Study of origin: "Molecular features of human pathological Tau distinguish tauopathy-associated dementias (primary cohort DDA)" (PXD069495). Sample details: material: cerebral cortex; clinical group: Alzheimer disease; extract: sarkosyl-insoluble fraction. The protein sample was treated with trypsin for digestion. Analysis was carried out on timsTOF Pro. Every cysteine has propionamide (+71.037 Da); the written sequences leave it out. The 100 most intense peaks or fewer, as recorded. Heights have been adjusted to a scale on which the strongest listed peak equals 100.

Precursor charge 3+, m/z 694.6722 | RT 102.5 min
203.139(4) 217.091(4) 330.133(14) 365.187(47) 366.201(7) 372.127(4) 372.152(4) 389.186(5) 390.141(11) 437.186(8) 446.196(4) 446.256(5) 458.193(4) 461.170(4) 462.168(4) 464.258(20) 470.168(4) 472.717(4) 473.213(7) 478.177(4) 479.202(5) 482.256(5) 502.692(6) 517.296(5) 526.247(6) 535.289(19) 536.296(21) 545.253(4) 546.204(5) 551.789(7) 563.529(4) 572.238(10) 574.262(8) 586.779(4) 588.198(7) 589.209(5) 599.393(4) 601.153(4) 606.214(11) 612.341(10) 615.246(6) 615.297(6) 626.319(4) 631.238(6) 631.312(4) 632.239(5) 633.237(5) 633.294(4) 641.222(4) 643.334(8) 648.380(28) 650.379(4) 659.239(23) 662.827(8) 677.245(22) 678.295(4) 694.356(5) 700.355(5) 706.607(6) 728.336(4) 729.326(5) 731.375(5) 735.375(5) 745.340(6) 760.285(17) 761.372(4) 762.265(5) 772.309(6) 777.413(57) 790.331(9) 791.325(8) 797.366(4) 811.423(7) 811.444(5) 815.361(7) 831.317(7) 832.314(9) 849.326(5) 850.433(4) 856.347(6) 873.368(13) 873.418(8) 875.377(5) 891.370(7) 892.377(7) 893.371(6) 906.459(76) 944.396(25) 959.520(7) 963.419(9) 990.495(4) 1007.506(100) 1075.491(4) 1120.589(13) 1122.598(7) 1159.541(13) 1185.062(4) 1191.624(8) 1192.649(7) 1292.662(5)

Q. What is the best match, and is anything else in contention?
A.
1. SEMEEALTAITEELAVSMK - 99%

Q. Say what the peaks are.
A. y3 at 365.187 | int AVSM at 389.186 | int MEEA at 461.170 | y4 at 464.258 | y5 at 535.289 | y10-H2O++ at 551.789 | b5-H2O at 588.198 | b5 at 606.214 | y6 at 648.380 | b6-H2O at 659.239 | b6 at 677.245 | b7-H2O at 772.309 | y7 at 777.413 | b7 at 790.331 | b8-H2O at 873.368 | b8 at 891.370 | b8 isotope at 892.377 | y8 at 906.459 | b9-H2O at 944.396 | y9-NH3 at 990.495 | y9 at 1007.506 | b10 at 1075.491 | y10 at 1120.589 | y11 at 1191.624 | y12 at 1292.662

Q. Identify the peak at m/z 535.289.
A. The ion at m/z 535.289 is y5, corresponding to the last 5 residues (AVSMK), charge 1+.

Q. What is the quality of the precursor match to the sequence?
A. The theoretical value, m/z 694.6709, yields a relative error of +1.9 ppm.

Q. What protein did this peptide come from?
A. Neurofilament medium polypeptide (NEFM, P07197), residues 467 to 485.